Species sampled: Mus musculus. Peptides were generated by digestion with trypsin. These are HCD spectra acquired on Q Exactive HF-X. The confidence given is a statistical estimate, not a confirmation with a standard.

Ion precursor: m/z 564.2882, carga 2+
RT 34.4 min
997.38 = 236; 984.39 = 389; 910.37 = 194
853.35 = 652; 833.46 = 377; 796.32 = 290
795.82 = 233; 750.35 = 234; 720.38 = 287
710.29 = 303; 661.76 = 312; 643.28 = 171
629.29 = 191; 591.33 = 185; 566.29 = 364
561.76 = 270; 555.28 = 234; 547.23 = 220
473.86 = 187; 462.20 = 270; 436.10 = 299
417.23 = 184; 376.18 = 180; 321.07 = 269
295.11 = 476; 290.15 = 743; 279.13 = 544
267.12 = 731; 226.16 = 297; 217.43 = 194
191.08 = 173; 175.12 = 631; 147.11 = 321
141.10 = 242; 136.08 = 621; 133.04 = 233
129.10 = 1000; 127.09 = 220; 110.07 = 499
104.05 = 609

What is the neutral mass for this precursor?
First m/z − 1.00728, then × 2: 1126.562 Da.

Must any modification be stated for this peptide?
The answer is no.

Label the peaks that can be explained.
y_1: 147.11
y_5: 591.33
y_6: 720.38
y_7: 833.46
y_7^2: 417.23
b_2: 295.11
y_1-H2O: 129.10
a_2: 267.12
precursor-H2O^2: 555.28
immonium M: 104.05
immonium H: 110.07
immonium Y: 136.08

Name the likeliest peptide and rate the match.
  MYIEHGIHK: 0.99
Probable co-eluting peptide: APKPDGPGGGPGGSHMGGNYGDDR (4+, m/z 564.00): y_1 175.12, y_2 290.15, y_4 462.20, b_6 566.29, y_7 796.32, y_8 853.35, y_9 984.39